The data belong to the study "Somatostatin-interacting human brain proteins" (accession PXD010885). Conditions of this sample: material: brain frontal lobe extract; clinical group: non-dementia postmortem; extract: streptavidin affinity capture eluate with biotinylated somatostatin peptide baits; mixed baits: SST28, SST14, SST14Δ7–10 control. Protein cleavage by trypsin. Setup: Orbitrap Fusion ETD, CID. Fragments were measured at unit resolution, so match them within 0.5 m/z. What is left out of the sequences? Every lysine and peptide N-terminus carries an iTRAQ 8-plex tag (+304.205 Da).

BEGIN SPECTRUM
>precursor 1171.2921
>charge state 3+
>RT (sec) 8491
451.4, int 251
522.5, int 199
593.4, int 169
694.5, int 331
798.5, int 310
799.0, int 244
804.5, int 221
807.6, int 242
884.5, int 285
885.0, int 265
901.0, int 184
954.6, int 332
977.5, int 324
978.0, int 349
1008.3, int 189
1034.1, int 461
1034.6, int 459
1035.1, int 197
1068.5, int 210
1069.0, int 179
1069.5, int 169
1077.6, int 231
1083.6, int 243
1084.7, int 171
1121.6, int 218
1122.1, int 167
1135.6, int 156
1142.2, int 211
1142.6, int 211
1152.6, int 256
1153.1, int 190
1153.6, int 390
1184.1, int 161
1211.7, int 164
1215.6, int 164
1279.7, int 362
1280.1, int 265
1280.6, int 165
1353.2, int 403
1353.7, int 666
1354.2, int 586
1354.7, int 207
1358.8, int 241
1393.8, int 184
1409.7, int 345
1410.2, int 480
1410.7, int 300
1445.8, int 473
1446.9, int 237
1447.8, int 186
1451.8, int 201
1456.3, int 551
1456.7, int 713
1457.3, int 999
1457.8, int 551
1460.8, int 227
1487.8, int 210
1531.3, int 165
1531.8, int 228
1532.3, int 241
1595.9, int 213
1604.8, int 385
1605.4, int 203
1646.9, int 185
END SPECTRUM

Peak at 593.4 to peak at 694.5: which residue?
Observed 101.1, residue mass 101.0, matched to threonine (T).

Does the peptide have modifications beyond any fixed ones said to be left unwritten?
Modifications to report: none.

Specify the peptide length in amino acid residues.
24 residues long.

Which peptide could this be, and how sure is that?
{"KLISEVDSDGDGEISFQEFLTAAK": 0.99}

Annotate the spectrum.
  451.4 y1
  522.5 y2
  593.4 y3
  694.5 y4
  807.6 y5
  954.6 y6
  1083.6 y7
  1211.7 y8
  1358.8 y9
  1445.8 y10
  1393.8 b7
  1595.9 b9
  798.5 b9^2+
  884.5 b11^2+
  977.5 b13^2+
  1034.1 b14^2+
  1077.6 b15^2+
  1215.6 b17^2+
  1279.7 b18^2+
  1353.2 b19^2+
  1409.7 b20^2+
  1531.3 b23^2+
  1142.2 b16-H2O^2+
  1084.7 y7 isotope
  1446.9 y10 isotope

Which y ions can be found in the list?
y1, y2, y3, y4, y5, y6, y7, y8, y9 and y10.